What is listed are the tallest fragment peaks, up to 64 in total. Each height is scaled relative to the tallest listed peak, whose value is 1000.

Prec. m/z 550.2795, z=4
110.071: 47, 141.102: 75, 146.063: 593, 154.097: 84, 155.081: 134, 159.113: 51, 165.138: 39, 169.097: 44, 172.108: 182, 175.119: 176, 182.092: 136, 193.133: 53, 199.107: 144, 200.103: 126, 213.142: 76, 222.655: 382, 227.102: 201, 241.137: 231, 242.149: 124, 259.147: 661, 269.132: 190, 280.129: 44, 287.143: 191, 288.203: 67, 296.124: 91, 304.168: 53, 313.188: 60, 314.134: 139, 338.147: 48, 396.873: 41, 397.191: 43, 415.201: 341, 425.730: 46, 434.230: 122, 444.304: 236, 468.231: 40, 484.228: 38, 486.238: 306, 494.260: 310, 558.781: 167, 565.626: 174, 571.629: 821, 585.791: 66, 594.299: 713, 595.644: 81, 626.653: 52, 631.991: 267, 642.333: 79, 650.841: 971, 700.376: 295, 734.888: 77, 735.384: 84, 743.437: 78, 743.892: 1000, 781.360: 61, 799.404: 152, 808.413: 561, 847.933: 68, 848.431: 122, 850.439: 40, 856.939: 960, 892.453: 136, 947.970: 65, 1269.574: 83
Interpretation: (ac)-MLQAPESVLAEHYQDLRR
Chance of being right: 50%
Fragment assignments: 110.071 immonium H, 141.102 internal AP-CO, 146.063 a1, 169.097 internal AP, 172.108 internal QA-CO, 175.119 y1, 199.107 internal PE-CO, 200.103 internal QA, 222.655 y3++, 227.102 internal PE, 242.149 internal LQ, 259.147 a2, 269.132 b2-H2O, 287.143 b2, 296.124 internal PES-H2O, 313.188 internal LQA, 314.134 internal PES, 338.147 internal AEH, 397.191 b3-H2O, 415.201 b3, 425.730 y6++, 434.230 y10+++, 444.304 y3, 468.231 b4-H2O, 486.238 b4, 494.260 y7++, 558.781 y8++, 571.629 y14+++, 585.791 y9-NH3++, 594.299 y9++, 642.333 y10-NH3++, 650.841 y10++, 700.376 y11++, 734.888 y12-H2O++, 735.384 y12-NH3++, 743.892 y12++, 781.360 b7-H2O, 799.404 y13-H2O++, 808.413 y13++, 847.933 y14-H2O++, 848.431 y14-NH3++, 856.939 y14++, 892.453 y15++, 947.970 y16-NH3++

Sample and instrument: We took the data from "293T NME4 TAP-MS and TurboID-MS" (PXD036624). The biological source of the sample is Homo sapiens. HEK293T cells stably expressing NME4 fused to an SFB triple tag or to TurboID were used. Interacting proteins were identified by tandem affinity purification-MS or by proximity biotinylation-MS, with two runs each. Experimental condition: strain: HEK293T; material: cells; treatment: bait: NME4. Digestion of the proteins employed trypsin. Measured on Q Exactive HF (HCD).